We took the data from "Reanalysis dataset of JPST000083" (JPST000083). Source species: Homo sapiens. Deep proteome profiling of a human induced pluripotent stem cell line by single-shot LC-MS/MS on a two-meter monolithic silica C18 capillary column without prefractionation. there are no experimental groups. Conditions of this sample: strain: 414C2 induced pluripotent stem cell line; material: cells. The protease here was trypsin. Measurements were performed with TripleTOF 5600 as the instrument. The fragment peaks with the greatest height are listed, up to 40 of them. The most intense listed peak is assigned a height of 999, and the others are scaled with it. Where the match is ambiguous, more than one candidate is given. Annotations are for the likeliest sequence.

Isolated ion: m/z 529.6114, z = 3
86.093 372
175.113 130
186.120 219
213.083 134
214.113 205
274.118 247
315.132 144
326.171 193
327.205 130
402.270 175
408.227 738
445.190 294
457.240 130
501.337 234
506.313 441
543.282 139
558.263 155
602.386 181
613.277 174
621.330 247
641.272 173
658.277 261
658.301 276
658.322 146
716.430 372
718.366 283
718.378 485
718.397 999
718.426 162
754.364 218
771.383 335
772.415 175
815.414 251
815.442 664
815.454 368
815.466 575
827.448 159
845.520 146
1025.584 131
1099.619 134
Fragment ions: y7 (716.43) | y5 (501.34) | y6 (602.39) | y4 (402.27) | b3 (315.13)
Candidate: AQDLSNLENTVAALK (prob. 0.90)
Modified residues: none
Molecular formula: C67H115N19O25
Share of listed intensity explained: 10%
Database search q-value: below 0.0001
Protein's organism: Homo sapiens
Measured neutral mass: 1585.812 Da
Likely co-fragmented peptide: NVLC[Carbamidomethyl]GNIPPDLFAR [z=3] - b3 (327.21) | y5 (621.33) | b6 (658.30) | b7 (771.38) | y7 (815.44)